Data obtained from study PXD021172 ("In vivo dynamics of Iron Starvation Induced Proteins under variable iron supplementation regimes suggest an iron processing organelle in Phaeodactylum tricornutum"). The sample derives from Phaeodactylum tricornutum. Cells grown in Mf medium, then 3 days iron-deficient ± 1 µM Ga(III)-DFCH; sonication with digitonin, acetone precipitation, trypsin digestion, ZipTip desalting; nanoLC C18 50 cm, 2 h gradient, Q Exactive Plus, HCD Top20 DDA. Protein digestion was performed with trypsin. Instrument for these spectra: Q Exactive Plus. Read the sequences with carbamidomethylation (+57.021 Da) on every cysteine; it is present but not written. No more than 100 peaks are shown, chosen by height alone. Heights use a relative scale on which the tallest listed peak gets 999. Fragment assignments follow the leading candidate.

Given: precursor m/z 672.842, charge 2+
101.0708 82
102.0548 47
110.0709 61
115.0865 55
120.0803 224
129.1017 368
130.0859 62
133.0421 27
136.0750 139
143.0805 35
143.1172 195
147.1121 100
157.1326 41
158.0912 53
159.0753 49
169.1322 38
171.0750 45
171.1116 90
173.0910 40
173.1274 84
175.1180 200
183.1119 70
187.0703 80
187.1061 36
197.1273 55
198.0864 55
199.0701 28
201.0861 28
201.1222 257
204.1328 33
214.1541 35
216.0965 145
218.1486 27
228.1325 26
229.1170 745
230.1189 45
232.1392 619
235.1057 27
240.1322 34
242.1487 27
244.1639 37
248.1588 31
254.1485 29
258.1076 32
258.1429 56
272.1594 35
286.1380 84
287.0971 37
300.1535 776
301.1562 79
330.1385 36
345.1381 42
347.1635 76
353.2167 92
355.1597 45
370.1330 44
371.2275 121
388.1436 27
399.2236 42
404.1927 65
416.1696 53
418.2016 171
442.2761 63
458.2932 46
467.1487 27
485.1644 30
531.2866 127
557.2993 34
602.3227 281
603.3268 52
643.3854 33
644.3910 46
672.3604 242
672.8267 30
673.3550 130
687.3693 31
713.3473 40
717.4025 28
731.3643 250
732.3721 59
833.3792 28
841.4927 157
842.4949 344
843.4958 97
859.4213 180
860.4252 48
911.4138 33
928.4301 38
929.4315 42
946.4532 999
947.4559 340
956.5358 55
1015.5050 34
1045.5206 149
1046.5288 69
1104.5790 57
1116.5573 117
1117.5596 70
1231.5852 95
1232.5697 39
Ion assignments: 101.0708 imm. Q, 102.0548 imm. E, 143.1172 int AV-CO, 158.0912 y1-NH3, 159.0753 int DA-CO, 171.1116 int AV, 173.0910 int EA-CO, 175.1180 y1, 187.0703 int DA, 187.1061 int VS, 198.0864 int SQ-H2O, 201.0861 int EA, 201.1222 a2, 216.0965 int SQ, 229.1170 b2, 230.1189 b2 M+1, 232.1392 y2, 240.1322 int AVS-H2O, 258.1076 int QE, 258.1429 int AVS, 272.1594 a3, 286.1380 int DAV, 300.1535 b3, 301.1562 b3 M+1, 330.1385 y3-NH3, 345.1381 int SQE, 347.1635 y3, 371.2275 a4, 399.2236 b4, 418.2016 y4, 531.2866 y5, 602.3227 y6, 603.3268 y6 M+1, 713.3473 y7-H2O, 731.3643 y7, 732.3721 y7 M+1, 859.4213 y8, 860.4252 y8 M+1, 929.4315 y9-NH3, 946.4532 y9, 947.4559 y9 M+1, 1045.5206 y10, 1046.5288 y10 M+1, 1116.5573 y11, 1117.5596 y11 M+1, 1231.5852 y12
Leading candidate: IDAVSQEAIADGR (confidence 0.99)
Modifications: none
Theoretical neutral mass: 1343.6681 Da
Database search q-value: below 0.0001
From protein: LrgB-like protein (PTTT1_LOCUS11163, A0A8J9X4F7)
Position in protein: 219-231
Taxon: Phaeodactylum tricornutum
Measured neutral mass: 1343.669 Da
Order not shown by the fragments: none